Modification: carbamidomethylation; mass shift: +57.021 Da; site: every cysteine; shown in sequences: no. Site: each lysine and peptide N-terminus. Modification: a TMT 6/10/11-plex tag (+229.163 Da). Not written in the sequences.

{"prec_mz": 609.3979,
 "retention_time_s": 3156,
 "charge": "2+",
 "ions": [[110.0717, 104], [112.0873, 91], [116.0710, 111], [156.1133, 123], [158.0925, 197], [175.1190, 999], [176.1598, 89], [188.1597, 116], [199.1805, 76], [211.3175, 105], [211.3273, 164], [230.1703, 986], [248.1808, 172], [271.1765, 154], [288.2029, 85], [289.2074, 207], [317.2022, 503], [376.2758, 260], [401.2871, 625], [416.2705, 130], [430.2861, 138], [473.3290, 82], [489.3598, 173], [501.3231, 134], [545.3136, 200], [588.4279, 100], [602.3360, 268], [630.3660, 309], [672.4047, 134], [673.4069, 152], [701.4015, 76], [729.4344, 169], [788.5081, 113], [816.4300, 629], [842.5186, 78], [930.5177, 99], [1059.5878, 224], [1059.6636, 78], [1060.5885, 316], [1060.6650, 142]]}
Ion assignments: cleaved tag 230.1703, a(1) 289.2074, b(1) 317.2022, y(1) 376.2758, b(2) 430.2861, a(3) 473.3290, y(2) 489.3598, b(3) 501.3231, y(3) 588.4279, b(4) 630.3660, b(5) 729.4344, y(5) 788.5081, b(6) 842.5186
Top candidate: SIAEVLK
Estimated probability: 0.99
PTMs: only the fixed ones
Formula: C50[13C]8H102N10[15N]2O15
Mass error: +1.3 ppm
Intensity explained: 36%
Cleavages seen: 6 of 6
Species: Synechococcus elongatus
Looks chimeric with: SVEGVDLLR (2+), giving y(1) 175.1190, y(2) 288.2029, y(3) 401.2871, b(2) 416.2705, b(3) 545.3136, b(4) 602.3360, y(6) 672.4047, b(5) 701.4015, b(6) 816.4300

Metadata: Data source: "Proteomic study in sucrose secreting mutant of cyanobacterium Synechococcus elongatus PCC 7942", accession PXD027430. organism=Synechococcus elongatus PCC 7942 = FACHB-805. The sample: strain: PCC 7942. Protease for the digest: trypsin. Data acquired on Q Exactive HF.